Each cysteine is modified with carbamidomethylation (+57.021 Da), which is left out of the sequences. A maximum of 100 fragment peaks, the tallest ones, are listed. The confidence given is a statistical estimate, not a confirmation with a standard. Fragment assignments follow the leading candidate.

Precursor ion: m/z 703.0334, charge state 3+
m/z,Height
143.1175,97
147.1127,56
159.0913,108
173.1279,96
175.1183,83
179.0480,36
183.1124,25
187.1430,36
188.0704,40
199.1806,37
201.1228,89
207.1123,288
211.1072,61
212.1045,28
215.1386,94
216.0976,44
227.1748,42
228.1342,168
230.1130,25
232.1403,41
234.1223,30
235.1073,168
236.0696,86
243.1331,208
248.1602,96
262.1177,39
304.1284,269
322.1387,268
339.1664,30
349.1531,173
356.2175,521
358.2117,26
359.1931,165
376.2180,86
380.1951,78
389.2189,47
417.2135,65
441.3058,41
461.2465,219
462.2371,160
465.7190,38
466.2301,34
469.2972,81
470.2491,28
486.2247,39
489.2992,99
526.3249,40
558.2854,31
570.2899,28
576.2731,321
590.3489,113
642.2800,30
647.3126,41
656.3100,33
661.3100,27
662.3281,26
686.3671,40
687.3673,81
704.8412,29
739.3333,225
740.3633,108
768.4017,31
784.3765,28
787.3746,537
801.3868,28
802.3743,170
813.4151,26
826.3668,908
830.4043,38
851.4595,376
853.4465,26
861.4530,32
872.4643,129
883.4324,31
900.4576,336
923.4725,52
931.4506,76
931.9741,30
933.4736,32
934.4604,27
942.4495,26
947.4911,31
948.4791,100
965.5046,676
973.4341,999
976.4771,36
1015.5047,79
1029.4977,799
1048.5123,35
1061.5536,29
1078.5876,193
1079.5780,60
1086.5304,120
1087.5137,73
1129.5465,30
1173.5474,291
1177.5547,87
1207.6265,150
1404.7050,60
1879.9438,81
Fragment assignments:
147.1127	y1
248.1602	y2
356.2175	internal LEI
358.2117	y3-H2O
359.1931	y3-NH3
376.2180	y3
489.2992	y4
590.3489	y5
687.3673	y6-NH3
787.3746	b6
801.3868	b13-NH3^2+
851.4595	y7
872.4643	a7
883.4324	b7-NH3
900.4576	b7
933.4736	y15^2+
947.4911	y8-H2O
948.4791	y8-NH3
965.5046	y8
1029.4977	b8
1061.5536	y9-NH3
1078.5876	y9
1207.6265	y10
Call: IQEKCQLEINFNTLQTK
Estimated confidence: near certain, 99%
Also possible: none in contention
Intensity explained: 37%; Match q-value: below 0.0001; Source protein: Alpha-actinin-3 (ACTN3, Q08043); Residues: 342-358; Species: Homo sapiens; Order not fixed by the main ion series: I1-Q2, E3-Q6, F11-N12

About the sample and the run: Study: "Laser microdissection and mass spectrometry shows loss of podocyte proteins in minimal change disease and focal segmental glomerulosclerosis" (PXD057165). Biological source: Homo sapiens. Sample conditions: material: kidney glomeruli (laser-microdissected, FFPE biopsy); clinical group: membranous nephropathy. enzyme=trypsin. The instrument used was Q Exactive.